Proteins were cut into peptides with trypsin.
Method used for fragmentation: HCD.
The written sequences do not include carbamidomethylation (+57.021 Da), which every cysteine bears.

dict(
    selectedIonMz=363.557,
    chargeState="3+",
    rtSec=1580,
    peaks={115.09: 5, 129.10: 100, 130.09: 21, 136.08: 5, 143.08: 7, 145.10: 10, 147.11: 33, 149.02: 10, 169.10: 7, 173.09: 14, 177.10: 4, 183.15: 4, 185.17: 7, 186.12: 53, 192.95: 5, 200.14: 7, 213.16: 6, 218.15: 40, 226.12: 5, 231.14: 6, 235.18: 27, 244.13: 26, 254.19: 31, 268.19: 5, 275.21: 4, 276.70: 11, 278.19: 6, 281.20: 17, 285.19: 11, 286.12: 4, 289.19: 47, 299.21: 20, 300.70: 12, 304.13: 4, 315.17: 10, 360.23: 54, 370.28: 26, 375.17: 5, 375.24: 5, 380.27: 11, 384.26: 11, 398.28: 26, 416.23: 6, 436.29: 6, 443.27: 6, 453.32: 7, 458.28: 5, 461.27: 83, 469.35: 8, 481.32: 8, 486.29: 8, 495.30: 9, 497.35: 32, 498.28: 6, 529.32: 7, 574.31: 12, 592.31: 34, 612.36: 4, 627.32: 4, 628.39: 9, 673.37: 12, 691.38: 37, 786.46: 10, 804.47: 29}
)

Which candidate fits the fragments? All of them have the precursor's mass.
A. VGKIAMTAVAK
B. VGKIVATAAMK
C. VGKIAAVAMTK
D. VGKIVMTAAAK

VGKIVMTAAAK, listed as D. Matched b and y ions per candidate: 7 for A, 8 for B, 6 for C and 15 for D.

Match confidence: very high, 99%
Peak identities: a2 at 129.10; y5 at 461.27; y4 at 360.23; int GK at 186.12; y3 at 289.19; y2 at 218.15; y7 at 691.38; y6 at 592.31; y1 at 147.11; b5 at 497.35; y8 at 804.47; int TAA at 244.13; b4 at 398.28; a4 at 370.28; y1-17 at 130.09; int GKI at 299.21; int TA at 173.09; y6-18 at 574.31; y7-18 at 673.37; b3 at 285.19; b4-18 at 380.27; y8-18 at 786.46; int TAAA at 315.17; y3^2+ at 145.10; y10^2+ at 495.30; b6 at 628.39; y10-18^2+ at 486.29; a5 at 469.35; int AA at 143.08; int IV-28 at 185.17; y2-18 at 200.14; y5-18 at 443.27; int IV at 213.16; y5^2+ at 231.14; int AA-28 at 115.09; y9-17^2+ at 458.28; int TAA-18 at 226.12; int MTAA at 375.17; int MTA-18 at 286.12; int MTA at 304.13